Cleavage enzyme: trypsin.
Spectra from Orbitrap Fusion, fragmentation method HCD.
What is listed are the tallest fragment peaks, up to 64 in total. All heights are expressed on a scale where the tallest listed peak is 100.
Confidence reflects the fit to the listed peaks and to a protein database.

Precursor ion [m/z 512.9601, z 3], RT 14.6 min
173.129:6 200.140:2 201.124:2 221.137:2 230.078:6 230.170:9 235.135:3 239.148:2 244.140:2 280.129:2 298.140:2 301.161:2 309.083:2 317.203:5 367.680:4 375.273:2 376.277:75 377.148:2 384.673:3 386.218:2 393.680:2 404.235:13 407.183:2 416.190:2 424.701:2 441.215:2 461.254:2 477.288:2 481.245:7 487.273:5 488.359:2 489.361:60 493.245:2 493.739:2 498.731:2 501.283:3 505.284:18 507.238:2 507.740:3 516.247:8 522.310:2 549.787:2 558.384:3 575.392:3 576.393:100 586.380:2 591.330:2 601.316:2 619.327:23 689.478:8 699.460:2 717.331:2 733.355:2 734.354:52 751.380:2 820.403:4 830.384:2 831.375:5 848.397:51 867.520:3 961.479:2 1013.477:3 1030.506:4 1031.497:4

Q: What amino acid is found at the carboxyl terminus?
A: Lysine (K).

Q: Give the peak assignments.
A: 376.28 is y1 | 489.36 is y2 | 576.39 is y3 | 689.48 is y4 | 317.20 is b1 | 404.24 is b2 | 505.28 is b3 | 619.33 is b4 | 734.35 is b5 | 848.40 is b6 | 961.48 is b7 | 558.38 is y3-H2O | 487.27 is b3-H2O | 601.32 is b4-H2O | 717.33 is b5-NH3 | 830.38 is b6-H2O | 831.38 is b6-NH3 | 1030.51 is b8-H2O | 477.29 is a3 | 591.33 is a4 | 820.40 is a6 | 173.13 is internal LS-CO | 201.12 is internal LS | 230.08 is internal ND | 230.17 is tag ion

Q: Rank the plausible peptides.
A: (tmt)-SSTNDNLSIK(tmt)
Posterior probability: 99%
Alternatives: none in contention

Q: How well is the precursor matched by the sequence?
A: +1.6 ppm, based on a calculated m/z of 512.9593.

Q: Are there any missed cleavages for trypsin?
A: No.

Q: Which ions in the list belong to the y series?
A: y1, y2, y3 and y4.